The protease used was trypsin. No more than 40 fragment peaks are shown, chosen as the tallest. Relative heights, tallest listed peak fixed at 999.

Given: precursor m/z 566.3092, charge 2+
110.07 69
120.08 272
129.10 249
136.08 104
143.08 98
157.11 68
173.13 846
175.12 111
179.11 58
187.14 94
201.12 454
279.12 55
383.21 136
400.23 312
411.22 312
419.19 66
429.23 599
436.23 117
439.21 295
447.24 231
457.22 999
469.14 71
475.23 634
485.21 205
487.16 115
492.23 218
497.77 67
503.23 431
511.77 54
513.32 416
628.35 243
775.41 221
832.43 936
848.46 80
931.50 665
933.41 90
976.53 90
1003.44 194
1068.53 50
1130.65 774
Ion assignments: [(120.08, "Imm-F"), (173.13, "a2"), (175.12, "y1"), (201.12, "b2"), (383.21, "y3-17"), (400.23, "y3"), (513.32, "y4"), (628.35, "y5"), (775.41, "y6"), (832.43, "y7"), (931.50, "y8")]
Possible identities:
1. SIVGFDLPQR - 0.99
Modifications: none | Monoisotopic mass: 1130.6084 Da | Error: -4.0 ppm | Matched intensity: 42% | Bond coverage: 7 of 9 | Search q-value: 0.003 | Observed mass: 1130.604 Da | Termini: one end was not made by the enzyme | Residues the ladder does not order: S1-I2, P8-Q9